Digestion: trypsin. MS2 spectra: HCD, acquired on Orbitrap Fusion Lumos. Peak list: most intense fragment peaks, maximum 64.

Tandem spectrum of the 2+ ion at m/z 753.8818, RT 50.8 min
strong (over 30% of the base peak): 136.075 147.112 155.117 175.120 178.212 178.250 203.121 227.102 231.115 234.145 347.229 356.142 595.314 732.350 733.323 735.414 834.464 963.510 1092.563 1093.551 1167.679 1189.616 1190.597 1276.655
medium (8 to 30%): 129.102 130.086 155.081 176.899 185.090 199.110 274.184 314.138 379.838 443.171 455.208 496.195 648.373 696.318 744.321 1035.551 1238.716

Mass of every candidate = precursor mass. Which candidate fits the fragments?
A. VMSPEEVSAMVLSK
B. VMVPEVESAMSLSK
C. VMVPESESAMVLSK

A, that is, VMSPEEVSAMVLSK.

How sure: confident, 99%
Fragment ions:
129.102  y1-H2O
130.086  y1-NH3
147.112  y1
203.121  a2
227.102  internal PE
231.115  b2
234.145  y2
347.229  y3
595.314  y11²⁺
648.373  y6
735.414  y7
834.464  y8
963.510  y9
1092.563  y10
1189.616  y11
1276.655  y12